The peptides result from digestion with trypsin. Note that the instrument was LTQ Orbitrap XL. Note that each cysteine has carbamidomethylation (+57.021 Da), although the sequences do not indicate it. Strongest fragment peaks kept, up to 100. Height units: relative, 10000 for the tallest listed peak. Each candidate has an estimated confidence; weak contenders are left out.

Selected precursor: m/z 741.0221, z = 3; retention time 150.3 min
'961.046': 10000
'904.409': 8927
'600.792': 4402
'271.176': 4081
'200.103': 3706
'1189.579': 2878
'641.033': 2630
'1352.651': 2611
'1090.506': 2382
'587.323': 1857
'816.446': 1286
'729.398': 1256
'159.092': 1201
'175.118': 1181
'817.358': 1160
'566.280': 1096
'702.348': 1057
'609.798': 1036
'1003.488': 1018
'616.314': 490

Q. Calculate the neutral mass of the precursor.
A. 2220.044 Da [(m/z − 1.00728) × 3].

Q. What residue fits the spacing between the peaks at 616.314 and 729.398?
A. The gap amounts to 113.084; the matching residue is leucine or isoleucine (L/I) at residue mass 113.084.

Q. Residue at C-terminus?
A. Arginine [R].

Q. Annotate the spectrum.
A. 159.092 is imm. W, 175.118 is y1, 566.280 is b9^2+, 587.323 is y5, 600.792 is b10-18^2+, 609.798 is b10^2+, 616.314 is b5, 702.348 is y6, 729.398 is b6, 816.446 is b7, 904.409 is y8, 1003.488 is y9, 1090.506 is y10

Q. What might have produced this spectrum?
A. {"HLDHLLSWESVSDDAVNQR": "firm, 99%"}

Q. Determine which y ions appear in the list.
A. y1, y5, y6, y8, y9 and y10.

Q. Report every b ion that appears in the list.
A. b5, b6, b7, b9 and b10.

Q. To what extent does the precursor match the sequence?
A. The deviation from the calculated m/z of 741.0259 is -5.2 ppm.

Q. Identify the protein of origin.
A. Histidinol dehydrogenase (hisD, P59400), residues 20 to 38.